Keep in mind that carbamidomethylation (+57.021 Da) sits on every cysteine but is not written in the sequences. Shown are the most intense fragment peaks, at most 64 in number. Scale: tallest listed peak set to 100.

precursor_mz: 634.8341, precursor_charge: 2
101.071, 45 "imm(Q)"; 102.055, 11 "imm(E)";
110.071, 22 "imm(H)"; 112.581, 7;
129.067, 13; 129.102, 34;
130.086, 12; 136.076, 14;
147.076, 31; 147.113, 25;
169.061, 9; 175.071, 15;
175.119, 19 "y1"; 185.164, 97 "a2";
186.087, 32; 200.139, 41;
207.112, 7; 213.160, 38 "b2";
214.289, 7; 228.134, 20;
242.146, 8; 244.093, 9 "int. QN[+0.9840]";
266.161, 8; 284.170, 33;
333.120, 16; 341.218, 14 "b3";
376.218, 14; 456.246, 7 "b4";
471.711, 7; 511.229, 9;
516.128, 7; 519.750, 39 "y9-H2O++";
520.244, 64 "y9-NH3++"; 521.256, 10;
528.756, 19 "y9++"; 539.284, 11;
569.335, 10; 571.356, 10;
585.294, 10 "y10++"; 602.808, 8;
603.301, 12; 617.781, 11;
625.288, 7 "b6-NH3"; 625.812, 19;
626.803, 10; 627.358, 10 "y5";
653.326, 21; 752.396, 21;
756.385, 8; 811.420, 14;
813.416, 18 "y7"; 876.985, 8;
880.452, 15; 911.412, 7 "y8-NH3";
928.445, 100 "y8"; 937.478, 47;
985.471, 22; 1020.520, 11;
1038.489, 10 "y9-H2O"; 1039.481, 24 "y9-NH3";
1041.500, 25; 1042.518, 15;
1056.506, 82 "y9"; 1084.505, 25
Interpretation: VIQN[+0.9840]GETHTIR
Assignment confidence: almost certain
Elemental formula: C53H89N17O19
Monoisotopic mass: 1267.6521 Da
Backbone bonds with an ion: 6 of 10
Order taken from the database: G5-E6, T7-I10

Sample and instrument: The protein sample was treated with trypsin for digestion. Spectra were acquired by HCD fragmentation; the instrument was Orbitrap Exploris 480.